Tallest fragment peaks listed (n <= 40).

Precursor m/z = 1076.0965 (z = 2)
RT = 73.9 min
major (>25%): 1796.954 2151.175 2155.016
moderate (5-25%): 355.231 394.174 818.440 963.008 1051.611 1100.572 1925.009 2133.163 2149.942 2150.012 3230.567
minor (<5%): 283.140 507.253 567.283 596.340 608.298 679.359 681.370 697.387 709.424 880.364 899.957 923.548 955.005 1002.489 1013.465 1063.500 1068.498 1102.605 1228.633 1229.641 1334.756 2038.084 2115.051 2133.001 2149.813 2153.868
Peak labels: y3 (394.174) | y4 (507.253) | y5 (608.298) | y7 (818.440) | y10 (1100.572) | y11 (1228.633) | y17 (1796.954) | y18 (1925.009) | y18++ (963.008) | y19 (2038.084) | b3 (355.231) | b6 (596.340) | b7 (709.424) | b9 (923.548) | b10 (1051.611) | precursor (2151.175) | internal QPG (283.140) | y11 isotope (1229.641)
Call: LIQPGSLTLQPGQPLTLSC(+57.02)K
Posterior probability: 99%
Close rivals: -
Modifications: carbamidomethylation on C19
Precursor error: +0.7 ppm
Share of listed intensity explained: 66%
Backbone bonds with an ion: 11 of 19
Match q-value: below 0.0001
Protein match: Ig-like domain-containing protein (GSONMT00044644001, A0A060YFP2)
Residues: 22-41

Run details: Proteins were proteolysed with trypsin. Spectra from timsTOF Pro.